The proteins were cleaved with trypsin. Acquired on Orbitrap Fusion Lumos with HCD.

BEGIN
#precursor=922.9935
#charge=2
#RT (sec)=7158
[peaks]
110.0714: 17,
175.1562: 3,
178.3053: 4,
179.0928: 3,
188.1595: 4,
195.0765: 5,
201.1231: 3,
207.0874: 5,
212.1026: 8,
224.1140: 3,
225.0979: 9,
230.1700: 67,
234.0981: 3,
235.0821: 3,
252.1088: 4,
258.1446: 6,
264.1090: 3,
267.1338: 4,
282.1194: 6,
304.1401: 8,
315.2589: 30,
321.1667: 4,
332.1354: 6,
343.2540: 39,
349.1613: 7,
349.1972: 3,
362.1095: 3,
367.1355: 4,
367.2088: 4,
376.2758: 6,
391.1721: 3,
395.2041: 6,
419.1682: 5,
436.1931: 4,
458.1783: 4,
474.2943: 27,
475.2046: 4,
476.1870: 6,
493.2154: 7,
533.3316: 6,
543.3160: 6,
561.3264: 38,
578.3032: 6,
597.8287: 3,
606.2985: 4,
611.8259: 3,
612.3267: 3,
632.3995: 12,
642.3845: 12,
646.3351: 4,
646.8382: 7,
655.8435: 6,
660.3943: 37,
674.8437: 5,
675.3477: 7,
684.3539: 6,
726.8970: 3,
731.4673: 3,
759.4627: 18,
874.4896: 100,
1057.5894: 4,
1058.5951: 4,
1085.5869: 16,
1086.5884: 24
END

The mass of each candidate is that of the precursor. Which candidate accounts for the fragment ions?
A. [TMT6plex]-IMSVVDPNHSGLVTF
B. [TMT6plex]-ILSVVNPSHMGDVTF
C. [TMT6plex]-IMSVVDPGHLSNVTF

The answer is A, [TMT6plex]-IMSVVDPNHSGLVTF. Counting the matched b and y ions gives 9 for A, 2 for B and 7 for C.

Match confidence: confident, 99%
Assigned peaks:
- 267.1338: y2
- 343.2540: b1
- 474.2943: b2
- 561.3264: b3
- 660.3943: b4
- 759.4627: b5
- 874.4896: b6
- 1085.5869: b8
- 611.8259: b9^2+
- 543.3160: b3-H2O
- 642.3845: b4-H2O
- 646.3351: b10-H2O^2+
- 674.8437: b11-H2O^2+
- 315.2589: a1
- 533.3316: a3
- 632.3995: a4
- 731.4673: a5
- 1057.5894: a8
- 201.1231: int(VT)
- 207.0874: int(HS-H2O)
- 212.1026: int(PN)
- 224.1140: int(NH-CO)
- 225.0979: int(HS)
- 252.1088: int(NH)
- 258.1446: int(SGL)
- 264.1090: int(HSG-H2O)
- 282.1194: int(HSG)
- 349.1613: int(PNH)
- 395.2041: int(HSGL)
- 436.1931: int(PNHS)
- 493.2154: int(PNHSG)
- 606.2985: int(PNHSGL)
- 110.0714: Imm-H
- 230.1700: tag ion
- 612.3267: b9^2+ isotope
- 675.3477: b11-H2O^2+ isotope
- 1058.5951: a8 isotope